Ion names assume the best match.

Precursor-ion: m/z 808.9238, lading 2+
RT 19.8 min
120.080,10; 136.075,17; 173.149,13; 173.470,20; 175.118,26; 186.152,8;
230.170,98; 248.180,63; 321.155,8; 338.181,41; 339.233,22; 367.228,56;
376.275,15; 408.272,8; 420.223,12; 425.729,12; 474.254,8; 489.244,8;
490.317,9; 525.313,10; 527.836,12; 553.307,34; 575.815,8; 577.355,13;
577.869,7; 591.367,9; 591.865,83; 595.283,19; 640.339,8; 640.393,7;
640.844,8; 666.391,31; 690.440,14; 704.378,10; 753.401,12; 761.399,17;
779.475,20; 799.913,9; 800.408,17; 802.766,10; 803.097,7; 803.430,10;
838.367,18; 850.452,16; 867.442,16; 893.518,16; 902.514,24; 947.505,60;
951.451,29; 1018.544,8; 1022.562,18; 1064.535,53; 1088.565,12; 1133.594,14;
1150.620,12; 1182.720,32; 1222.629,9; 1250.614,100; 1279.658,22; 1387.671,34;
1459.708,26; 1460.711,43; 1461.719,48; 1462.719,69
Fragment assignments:
ion	m/z
y1 +R	175.118
y2 +Y	338.181
y4 +QE	595.283
y6 +NE	838.367
y7 +L	951.451
y8 +L	1064.535
y9 +W	1250.614
b1 +[TMT6plex]-H	367.228
b2 +W	553.307
b3 +L	666.391
b4 +L	779.475
b5 +N	893.518
b6 +E	1022.562
b7 +Q	1150.620
b7(2+)	575.815
b8 +E	1279.658
b8(2+)	640.339
y2-NH3	321.155
b7-NH3	1133.594
a1	339.233
a2	525.313
p-H2O(2+)	799.913
p-NH3(2+)	800.408
imm Y	136.075
cleaved tag	230.170
b8(2+) 13C	640.844
Plausible peptides:
* [TMT6plex]-HWLLNEQEYR: secure
PTMs: a TMT 6/10/11-plex tag on the N-terminus
Precursor error: +1.3 ppm
Cleavages seen: 9 of 9
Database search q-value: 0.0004
Species: Chaetomium thermophilum
Measured neutral mass: 1615.833 Da

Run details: Species of origin: Thermochaetoides thermophila. Sample conditions: strain: CGMCC 3.17990; material: mycelium; medium: CCM medium; time: 3 days growth; temperature: 30, 50 and 55 °C mixed in one TMT set; fraction: 2. The protein sample was treated with trypsin for digestion. Mass spectrometer Q Exactive Plus, fragmentation HCD.